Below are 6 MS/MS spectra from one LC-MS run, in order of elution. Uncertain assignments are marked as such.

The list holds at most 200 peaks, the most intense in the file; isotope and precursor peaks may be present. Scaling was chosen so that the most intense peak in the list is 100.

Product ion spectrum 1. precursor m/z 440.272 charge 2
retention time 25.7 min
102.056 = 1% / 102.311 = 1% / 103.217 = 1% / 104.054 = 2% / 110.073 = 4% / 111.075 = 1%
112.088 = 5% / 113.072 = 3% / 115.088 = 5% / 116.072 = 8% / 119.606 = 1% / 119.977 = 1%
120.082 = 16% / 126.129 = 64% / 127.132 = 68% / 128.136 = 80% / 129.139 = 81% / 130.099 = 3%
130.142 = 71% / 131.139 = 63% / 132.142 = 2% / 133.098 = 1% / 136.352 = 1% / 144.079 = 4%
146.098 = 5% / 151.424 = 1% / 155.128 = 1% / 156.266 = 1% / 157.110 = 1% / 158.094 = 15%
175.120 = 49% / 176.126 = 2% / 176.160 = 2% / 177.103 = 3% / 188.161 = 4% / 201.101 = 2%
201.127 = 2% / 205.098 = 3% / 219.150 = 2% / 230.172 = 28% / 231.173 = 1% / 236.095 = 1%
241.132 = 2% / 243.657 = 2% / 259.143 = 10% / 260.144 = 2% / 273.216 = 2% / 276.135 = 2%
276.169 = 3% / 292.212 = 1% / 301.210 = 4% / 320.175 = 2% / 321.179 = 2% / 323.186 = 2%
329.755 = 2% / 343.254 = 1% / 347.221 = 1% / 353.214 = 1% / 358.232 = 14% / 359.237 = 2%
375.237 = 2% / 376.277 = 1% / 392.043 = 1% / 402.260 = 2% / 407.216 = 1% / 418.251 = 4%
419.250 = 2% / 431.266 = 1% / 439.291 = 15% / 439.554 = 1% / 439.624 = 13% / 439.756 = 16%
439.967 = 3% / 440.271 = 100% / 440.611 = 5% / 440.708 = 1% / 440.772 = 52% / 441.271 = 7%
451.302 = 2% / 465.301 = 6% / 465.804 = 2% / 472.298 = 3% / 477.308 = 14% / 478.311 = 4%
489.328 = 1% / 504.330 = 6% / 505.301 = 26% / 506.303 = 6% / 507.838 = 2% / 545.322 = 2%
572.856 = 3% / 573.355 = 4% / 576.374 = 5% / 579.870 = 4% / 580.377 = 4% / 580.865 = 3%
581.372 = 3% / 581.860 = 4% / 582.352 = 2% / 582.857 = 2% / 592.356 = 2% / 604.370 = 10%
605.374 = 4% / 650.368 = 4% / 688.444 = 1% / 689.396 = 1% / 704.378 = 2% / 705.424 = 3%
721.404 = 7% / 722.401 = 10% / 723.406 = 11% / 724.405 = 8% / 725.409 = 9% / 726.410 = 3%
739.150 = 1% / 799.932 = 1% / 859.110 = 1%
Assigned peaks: none made
Best hit: unidentified

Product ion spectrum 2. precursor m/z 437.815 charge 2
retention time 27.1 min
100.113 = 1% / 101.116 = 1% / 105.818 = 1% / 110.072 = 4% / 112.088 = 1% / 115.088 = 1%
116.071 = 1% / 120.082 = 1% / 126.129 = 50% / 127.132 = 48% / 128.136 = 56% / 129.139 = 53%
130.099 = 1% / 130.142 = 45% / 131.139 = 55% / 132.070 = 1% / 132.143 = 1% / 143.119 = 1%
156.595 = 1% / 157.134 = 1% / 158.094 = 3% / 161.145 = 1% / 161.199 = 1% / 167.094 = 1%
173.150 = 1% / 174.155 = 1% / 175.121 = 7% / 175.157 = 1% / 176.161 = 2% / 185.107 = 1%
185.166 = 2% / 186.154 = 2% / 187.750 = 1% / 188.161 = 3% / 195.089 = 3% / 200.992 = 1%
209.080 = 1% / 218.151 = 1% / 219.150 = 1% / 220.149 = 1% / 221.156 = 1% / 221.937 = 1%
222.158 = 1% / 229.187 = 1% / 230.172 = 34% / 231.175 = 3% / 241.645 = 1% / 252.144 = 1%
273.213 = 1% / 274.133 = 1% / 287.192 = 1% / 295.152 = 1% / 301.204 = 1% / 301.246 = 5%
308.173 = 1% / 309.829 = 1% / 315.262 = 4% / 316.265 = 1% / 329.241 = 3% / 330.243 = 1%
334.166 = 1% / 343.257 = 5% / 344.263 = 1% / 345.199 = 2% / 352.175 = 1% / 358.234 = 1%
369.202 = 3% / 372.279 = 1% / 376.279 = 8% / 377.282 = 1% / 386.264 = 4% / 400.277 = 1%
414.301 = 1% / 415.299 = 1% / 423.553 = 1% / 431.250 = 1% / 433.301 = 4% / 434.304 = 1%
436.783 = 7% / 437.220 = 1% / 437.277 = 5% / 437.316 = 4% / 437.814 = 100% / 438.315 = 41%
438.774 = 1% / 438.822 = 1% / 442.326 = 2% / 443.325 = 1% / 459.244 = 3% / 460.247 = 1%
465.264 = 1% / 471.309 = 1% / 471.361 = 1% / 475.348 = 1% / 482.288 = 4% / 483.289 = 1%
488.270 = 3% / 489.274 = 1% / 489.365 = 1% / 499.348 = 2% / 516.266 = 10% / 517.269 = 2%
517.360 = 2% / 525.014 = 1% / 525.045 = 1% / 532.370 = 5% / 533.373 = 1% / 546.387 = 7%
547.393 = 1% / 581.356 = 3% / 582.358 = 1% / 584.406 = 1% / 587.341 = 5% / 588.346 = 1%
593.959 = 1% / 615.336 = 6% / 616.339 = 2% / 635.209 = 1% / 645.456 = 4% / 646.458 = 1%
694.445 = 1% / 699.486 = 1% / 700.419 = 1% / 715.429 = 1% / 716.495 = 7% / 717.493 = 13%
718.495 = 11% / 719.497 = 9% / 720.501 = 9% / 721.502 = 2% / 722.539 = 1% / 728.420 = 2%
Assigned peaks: none made
Best hit: no reliable match

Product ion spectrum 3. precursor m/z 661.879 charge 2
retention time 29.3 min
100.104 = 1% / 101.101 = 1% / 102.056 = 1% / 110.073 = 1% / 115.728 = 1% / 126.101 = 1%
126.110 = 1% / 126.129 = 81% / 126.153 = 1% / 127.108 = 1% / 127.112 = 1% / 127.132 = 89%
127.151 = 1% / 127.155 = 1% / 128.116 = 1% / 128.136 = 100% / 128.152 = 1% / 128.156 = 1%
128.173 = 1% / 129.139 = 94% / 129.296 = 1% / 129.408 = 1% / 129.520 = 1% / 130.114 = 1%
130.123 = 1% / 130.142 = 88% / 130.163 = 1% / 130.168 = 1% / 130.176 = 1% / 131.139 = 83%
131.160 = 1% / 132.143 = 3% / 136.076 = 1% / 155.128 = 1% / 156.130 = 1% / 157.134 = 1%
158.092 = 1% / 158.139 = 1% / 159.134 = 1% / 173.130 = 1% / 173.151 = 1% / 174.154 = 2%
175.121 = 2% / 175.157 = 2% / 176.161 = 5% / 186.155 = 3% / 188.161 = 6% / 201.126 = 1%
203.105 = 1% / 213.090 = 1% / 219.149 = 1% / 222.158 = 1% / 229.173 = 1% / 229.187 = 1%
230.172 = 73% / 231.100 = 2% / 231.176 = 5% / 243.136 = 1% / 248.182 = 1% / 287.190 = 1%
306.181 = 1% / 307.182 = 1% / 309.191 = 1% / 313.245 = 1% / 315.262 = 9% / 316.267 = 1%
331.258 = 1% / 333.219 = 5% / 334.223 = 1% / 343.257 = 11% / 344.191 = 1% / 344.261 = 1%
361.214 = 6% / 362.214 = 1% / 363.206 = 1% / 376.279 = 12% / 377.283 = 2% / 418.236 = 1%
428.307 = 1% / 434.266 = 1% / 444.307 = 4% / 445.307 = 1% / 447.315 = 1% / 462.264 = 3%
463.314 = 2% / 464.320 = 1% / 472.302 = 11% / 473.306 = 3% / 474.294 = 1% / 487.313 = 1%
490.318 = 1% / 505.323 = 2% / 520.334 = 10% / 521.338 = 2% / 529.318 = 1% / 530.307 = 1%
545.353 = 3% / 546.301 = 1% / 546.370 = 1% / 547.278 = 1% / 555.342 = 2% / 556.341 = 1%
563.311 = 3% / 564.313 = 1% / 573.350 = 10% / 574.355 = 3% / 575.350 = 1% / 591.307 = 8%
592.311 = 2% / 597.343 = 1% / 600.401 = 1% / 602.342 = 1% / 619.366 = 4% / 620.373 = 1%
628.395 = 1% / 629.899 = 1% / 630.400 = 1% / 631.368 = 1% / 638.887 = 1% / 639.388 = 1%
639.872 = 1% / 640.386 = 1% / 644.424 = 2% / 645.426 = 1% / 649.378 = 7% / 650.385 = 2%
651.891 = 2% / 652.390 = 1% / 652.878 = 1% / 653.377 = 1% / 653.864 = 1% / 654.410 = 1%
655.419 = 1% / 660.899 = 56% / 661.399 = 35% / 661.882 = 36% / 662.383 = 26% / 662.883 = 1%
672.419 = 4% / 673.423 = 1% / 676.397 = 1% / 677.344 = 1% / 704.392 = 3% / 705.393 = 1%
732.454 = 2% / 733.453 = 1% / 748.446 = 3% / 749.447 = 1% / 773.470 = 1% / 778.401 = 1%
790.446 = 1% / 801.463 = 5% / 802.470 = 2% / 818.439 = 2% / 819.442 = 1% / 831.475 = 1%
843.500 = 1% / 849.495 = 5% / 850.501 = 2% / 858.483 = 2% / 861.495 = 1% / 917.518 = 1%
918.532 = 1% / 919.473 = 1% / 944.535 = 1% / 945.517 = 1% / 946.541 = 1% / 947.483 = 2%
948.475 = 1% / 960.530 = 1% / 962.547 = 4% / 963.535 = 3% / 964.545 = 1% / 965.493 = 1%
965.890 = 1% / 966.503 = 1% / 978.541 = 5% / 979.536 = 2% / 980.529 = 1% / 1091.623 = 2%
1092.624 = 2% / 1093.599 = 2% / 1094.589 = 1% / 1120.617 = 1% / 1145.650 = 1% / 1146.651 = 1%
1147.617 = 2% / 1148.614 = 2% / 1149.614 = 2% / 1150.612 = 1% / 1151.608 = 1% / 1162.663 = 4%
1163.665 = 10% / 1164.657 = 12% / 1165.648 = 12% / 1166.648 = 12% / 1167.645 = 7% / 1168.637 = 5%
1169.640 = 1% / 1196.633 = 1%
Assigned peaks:
ion	m/z
y1	376.279
y2	505.323
y3	619.366
y4	732.454
y5	861.495
y6	962.547
b1	361.214
b2	462.264
b3	591.307
b4	704.392
b5	818.439
b6	947.483
y2-H2O	487.313
y3-NH3	602.342
y6-H2O	944.535
y6-NH3	945.517
a1	333.219
a2	434.266
a3	563.311
a4	676.397
a5	790.446
prec-H2O++	652.878
prec++	661.882
imm E	102.056
tag ion	230.172
reporter	126.129
reporter	127.132
reporter	128.136
reporter	129.139
reporter	130.142
reporter	131.139
reporter 13C	132.143
tag ion 13C	231.176
a1 13C	334.223
b1 13C	362.214
y1 13C	377.283
a3 13C	564.313
b3 13C	592.311
y3 13C	620.373
prec++ 13C	662.383
prec++ 13C2	662.883
b4 13C	705.393
y4 13C	733.453
b5 13C	819.442
Best hit: (+229.16)-MTELNEK(+229.16)
P(correct): 85%
Other possibilities: other - 15%
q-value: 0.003

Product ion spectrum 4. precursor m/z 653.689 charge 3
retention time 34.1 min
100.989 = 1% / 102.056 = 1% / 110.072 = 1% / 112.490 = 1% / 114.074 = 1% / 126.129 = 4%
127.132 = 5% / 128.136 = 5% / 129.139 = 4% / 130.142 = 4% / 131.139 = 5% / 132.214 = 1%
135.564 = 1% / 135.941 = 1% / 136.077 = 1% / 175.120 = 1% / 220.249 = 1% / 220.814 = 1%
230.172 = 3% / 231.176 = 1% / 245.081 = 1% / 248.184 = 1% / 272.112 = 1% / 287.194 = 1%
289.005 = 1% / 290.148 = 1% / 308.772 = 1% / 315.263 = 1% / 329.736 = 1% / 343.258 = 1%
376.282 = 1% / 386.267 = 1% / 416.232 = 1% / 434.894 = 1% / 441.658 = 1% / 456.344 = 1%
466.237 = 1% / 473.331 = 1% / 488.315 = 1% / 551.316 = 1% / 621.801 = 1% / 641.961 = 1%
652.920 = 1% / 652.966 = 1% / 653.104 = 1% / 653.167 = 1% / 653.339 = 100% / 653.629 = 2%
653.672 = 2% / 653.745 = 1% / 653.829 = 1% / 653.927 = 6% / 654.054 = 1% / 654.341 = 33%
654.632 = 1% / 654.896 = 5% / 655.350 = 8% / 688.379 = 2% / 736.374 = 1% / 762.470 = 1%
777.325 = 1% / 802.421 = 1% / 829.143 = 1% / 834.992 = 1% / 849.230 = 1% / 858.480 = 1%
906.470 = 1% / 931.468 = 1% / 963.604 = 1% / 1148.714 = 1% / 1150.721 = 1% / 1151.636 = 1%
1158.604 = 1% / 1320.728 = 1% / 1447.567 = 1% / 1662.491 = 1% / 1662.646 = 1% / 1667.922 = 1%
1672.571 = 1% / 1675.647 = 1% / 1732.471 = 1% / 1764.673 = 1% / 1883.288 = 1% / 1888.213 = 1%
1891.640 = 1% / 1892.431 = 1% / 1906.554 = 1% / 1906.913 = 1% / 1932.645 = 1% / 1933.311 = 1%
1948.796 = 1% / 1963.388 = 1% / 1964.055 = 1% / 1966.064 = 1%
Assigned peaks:
ion	m/z
y1	175.120
y6	688.379
y8	858.480
b2	416.232
b6	802.421
b7	931.468
b10	1158.604
imm E	102.056
tag ion	230.172
reporter	126.129
reporter	127.132
reporter	128.136
reporter	129.139
reporter	130.142
reporter	131.139
tag ion 13C	231.176
Best hit: (+229.16)-ADISADEVAGIGITNQR
P(correct): 80%
Other possibilities: other - 20%

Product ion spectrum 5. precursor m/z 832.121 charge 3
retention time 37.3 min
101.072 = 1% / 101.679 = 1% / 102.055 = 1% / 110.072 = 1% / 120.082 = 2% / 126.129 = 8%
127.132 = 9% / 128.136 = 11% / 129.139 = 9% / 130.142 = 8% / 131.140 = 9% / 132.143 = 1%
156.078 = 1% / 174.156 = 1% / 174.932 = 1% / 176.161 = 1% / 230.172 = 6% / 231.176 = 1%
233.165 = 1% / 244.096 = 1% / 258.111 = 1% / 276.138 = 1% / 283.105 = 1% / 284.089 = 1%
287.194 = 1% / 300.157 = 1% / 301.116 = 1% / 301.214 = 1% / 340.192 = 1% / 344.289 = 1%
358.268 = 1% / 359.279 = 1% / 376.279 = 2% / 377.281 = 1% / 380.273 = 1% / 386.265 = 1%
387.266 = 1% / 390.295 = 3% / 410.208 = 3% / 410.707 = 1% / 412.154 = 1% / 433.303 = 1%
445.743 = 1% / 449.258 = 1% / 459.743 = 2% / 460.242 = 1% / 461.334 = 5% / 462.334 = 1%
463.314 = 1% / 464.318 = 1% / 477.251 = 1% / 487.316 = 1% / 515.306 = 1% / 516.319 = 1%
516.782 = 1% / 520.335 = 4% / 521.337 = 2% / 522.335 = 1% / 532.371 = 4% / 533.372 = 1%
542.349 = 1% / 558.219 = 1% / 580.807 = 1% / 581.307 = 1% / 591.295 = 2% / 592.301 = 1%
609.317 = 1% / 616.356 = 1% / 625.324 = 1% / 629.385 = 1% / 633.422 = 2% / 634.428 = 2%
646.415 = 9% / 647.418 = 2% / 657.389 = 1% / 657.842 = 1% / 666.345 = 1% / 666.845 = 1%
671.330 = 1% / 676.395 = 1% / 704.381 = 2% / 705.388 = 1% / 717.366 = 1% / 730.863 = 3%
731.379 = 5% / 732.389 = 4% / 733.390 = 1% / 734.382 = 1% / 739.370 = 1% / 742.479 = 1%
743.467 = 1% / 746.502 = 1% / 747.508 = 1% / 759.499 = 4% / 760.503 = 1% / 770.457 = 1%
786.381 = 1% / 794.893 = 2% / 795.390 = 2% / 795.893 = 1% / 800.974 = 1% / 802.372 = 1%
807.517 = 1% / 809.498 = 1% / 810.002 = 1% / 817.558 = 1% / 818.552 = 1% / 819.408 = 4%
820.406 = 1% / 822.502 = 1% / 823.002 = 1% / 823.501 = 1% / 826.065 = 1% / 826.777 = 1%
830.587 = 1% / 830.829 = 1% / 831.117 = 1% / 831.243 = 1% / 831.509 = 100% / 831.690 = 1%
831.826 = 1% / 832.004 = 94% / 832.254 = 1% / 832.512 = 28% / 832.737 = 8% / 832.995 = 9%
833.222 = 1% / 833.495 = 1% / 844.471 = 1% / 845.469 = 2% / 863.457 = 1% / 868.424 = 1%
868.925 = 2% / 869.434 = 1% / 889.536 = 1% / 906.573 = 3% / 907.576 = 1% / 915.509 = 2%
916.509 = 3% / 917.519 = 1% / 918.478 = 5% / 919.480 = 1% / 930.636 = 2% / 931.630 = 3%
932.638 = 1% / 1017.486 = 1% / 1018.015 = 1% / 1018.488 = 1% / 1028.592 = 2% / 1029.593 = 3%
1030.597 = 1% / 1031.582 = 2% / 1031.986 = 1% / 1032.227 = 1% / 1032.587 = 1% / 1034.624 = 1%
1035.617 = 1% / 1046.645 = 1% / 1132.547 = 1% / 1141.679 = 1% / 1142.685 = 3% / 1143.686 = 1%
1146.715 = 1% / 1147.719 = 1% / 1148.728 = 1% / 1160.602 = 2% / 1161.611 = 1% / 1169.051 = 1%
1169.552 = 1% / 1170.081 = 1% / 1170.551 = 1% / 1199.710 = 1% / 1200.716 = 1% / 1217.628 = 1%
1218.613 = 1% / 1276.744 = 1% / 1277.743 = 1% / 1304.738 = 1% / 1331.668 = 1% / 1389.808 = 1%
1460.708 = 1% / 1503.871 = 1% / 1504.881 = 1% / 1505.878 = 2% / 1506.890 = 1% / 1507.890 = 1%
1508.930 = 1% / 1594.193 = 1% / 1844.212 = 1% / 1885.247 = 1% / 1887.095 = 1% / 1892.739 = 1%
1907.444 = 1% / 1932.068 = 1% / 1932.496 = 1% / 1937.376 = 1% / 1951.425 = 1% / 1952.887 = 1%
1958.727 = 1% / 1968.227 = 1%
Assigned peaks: none made
Best hit: unknown

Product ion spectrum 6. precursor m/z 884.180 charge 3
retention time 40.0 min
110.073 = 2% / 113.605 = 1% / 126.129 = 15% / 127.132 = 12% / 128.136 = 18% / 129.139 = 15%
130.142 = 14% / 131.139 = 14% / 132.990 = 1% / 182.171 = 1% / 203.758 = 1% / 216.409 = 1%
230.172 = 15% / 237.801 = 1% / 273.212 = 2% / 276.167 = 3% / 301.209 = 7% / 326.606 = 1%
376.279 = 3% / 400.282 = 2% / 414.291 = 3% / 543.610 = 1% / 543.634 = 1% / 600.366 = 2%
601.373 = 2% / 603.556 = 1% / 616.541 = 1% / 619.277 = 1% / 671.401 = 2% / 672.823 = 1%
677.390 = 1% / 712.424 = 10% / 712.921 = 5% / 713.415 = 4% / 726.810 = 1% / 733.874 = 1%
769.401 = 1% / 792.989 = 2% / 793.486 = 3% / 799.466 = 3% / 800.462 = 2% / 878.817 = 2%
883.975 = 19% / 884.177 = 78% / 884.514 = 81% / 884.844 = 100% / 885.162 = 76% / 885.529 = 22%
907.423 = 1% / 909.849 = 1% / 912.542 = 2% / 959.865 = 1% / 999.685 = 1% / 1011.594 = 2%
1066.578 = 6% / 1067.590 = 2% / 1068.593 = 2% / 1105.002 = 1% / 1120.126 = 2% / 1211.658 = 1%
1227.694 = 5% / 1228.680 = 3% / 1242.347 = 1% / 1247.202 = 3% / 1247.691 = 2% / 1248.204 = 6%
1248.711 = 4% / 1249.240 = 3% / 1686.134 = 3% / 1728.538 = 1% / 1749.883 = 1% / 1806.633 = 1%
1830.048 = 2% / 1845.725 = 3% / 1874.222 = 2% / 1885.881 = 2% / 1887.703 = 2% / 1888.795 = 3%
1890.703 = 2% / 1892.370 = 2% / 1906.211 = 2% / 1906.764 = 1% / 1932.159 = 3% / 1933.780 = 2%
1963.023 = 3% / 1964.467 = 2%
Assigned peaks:
ion	m/z
y1	376.279
y4	769.401
y7	1066.578
y8++	712.424
b1	301.209
b2	414.291
b4	600.366
b5	671.401
b6	799.466
b7	912.542
b8	1011.594
b10	1227.694
b11++	792.989
a1	273.212
prec+++	884.177
tag ion	230.172
reporter	126.129
reporter	127.132
reporter	128.136
reporter	129.139
reporter	130.142
reporter	131.139
y8++ 13C	712.921
b11++ 13C	793.486
b6 13C	800.462
prec+++ 13C	884.514
prec+++ 13C2	884.844
y7 13C	1067.590
y7 13C2	1068.593
Best hit: [+229.1629]-AIGEAQLVTDK[+229.1629]PSLLMC[+45.9877]K[+229.1629]
P(correct): 90%

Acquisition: A single TMT-labelled proteomics run of an Erwinia sample, apparently testing acquisition settings (Top10 HCD, isolation width 2, stepped collision energy 45, 60 min gradient). The peptides come from proteins digested with trypsin. Fragmented by HCD.